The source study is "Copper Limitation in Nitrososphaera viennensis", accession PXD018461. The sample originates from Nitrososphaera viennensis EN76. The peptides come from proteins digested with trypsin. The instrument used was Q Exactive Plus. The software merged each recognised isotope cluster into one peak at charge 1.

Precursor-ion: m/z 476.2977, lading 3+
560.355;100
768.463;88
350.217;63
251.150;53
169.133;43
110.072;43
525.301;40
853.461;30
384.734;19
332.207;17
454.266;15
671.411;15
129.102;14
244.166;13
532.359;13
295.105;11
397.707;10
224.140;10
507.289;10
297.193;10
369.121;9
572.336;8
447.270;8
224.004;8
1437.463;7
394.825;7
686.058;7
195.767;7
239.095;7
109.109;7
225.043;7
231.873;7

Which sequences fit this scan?
HLVPIVPVEKAPK
Estimated probability: 99%

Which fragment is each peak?
110.072	imm H
129.102	y1-H2O
224.140	b4++
244.166	y2
251.150	b2
297.193	y3-H2O
332.207	b3-H2O
350.217	b3
384.734	y7++
447.270	b4
454.266	internal PVEK
525.301	internal PVEKA
532.359	a5
560.355	b5
572.336	y5
671.411	y6
768.463	y7